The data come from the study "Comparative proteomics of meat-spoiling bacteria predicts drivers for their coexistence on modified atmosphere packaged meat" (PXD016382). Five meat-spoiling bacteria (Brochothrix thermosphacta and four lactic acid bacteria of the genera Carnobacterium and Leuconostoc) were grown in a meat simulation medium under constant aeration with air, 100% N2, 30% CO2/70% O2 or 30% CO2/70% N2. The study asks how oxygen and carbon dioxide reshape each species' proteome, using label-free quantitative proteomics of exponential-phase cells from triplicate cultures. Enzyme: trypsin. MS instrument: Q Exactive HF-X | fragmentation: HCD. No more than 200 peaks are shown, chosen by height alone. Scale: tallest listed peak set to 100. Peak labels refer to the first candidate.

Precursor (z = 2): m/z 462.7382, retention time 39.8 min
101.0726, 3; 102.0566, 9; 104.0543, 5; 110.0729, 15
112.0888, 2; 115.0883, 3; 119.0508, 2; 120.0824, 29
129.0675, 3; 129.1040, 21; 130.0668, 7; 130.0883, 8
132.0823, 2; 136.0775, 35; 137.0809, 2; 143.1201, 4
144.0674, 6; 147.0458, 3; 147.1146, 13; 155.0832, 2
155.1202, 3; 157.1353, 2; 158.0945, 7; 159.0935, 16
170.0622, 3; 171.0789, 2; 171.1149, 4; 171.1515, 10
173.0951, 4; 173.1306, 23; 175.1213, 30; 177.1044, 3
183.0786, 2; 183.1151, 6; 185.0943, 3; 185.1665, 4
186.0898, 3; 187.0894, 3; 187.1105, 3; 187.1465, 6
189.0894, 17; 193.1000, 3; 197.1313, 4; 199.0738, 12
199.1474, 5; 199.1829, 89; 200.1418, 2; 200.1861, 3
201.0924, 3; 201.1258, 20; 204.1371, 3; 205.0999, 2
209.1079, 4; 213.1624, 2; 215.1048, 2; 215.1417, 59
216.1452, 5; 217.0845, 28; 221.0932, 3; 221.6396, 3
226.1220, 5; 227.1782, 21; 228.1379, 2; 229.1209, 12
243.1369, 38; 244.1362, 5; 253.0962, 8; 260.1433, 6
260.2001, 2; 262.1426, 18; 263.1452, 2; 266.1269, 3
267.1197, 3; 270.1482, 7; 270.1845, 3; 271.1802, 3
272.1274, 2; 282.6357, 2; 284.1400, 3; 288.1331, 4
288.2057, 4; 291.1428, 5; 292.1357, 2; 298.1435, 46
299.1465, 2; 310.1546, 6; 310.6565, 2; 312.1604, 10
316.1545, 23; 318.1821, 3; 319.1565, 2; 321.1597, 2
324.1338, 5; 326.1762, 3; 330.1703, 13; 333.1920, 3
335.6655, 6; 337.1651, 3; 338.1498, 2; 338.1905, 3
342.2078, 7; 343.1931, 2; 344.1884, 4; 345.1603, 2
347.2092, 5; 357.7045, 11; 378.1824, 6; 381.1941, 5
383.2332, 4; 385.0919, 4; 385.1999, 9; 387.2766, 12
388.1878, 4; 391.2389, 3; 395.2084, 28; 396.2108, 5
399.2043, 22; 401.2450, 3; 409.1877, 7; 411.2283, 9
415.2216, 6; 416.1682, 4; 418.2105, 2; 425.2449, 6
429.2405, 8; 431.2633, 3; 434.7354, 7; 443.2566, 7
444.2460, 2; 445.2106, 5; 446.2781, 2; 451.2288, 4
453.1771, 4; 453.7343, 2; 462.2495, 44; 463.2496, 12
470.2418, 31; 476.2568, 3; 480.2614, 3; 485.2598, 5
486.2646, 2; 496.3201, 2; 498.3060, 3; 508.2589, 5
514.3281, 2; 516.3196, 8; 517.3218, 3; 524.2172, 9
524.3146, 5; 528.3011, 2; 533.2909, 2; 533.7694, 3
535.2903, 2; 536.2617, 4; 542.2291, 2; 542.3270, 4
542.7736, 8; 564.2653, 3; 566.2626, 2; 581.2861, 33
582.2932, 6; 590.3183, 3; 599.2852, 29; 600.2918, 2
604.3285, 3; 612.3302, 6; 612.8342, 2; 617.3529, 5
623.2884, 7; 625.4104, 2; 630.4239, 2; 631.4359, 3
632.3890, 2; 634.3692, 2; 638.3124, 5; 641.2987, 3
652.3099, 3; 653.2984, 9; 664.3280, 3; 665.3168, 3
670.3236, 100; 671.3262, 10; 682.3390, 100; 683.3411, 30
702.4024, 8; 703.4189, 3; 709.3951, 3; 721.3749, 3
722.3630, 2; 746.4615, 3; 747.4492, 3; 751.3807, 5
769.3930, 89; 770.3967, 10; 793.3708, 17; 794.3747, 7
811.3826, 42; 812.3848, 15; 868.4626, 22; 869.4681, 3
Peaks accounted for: 102.06 (E immonium), 112.09 (R-NH3 immonium), 136.08 (Y immonium), 137.08 (Y immonium iso1), 158.09 (y1-NH3), 159.09 (W immonium), 175.12 (y1), 215.14 (a2), 216.15 (a2 iso1), 243.14 (b2), 282.64 (y4-NH3(2+)), 321.16 (y2-NH3), 326.18 (b3-H2O), 338.19 (y2), 344.19 (b3), 345.16 (TWG internal), 378.18 (y3-NH3), 395.21 (y3), 396.21 (y3 iso1), 453.73 (p-H2O(2+)), 564.27 (y4-NH3), 581.29 (y4), 582.29 (y4 iso1), 664.33 (y5-H2O), 665.32 (y5-NH3), 682.34 (y5), 683.34 (y5 iso1), 793.37 (y6-H2O), 794.37 (y6-H2O iso1), 811.38 (y6), 812.38 (y6 iso1)
Suggested sequence: IETWGYR
Certainty: near certain
Mass error: +12.7 ppm | Intensity explained: 28% | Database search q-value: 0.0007 | Neutral mass: 923.462 Da